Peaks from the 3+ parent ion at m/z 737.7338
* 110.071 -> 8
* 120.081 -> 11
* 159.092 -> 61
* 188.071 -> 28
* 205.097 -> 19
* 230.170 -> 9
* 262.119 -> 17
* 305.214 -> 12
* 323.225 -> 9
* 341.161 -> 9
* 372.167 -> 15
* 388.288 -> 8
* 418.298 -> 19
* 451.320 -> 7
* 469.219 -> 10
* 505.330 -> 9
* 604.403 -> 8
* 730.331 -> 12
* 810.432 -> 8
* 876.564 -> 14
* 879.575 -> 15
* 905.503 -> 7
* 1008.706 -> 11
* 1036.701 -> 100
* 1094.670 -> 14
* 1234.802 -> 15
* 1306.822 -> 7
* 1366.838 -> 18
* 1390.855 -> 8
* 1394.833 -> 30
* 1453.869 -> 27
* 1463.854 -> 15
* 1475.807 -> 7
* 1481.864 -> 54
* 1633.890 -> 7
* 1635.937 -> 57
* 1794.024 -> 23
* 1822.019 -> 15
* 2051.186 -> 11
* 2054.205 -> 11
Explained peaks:
m/z 205.097: y1 +W
m/z 262.119: y2 +G
m/z 730.331: y6
m/z 418.298: b1 +[+304.2071]-I
m/z 505.330: b2 +S
m/z 604.403: b3 +V
m/z 1036.701: b4 +K[+304.2071]
m/z 1234.802: b6 +PT
m/z 1394.833: b7 +C[+57.0215]
m/z 1481.864: b8 +S
m/z 1635.937: b10 +PG
m/z 1822.019: b11 +W
m/z 372.167: y3-H2O
m/z 1463.854: b8-H2O
m/z 1008.706: a4
m/z 1366.838: a7
m/z 1453.869: a8
m/z 1794.024: a11
m/z 341.161: internal-PGW
m/z 469.219: internal-PGWQ
m/z 159.092: imm. W
m/z 305.214: whole tag
Best hit: [+304.2071]-ISVK[+304.2071]PTC[+57.0215]SPGWQGW
Match confidence: confident
PTMs: a TMTpro tag on the N-terminus, a TMTpro tag on K4 and carbamidomethylation on C7
Monoisotopic mass: 2210.1803 Da
Error: -0.3 ppm
Share of listed intensity explained: 75%
Precursor neutral mass: 2210.180 Da
Cleavage: one end was not made by the enzyme

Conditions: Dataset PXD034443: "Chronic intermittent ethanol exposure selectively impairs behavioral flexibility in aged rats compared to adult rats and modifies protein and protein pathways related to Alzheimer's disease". Species: Rattus norvegicus. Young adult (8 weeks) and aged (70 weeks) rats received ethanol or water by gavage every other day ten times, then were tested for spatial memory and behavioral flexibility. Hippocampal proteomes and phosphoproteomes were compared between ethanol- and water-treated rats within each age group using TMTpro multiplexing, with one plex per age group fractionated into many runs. Conditions of this sample: material: hippocampus; time: aged (70 weeks old at start); tmt mix: ethanol gavage and water gavage rats; fraction: 19. enzyme=trypsin. Data were collected on Q Exactive HF.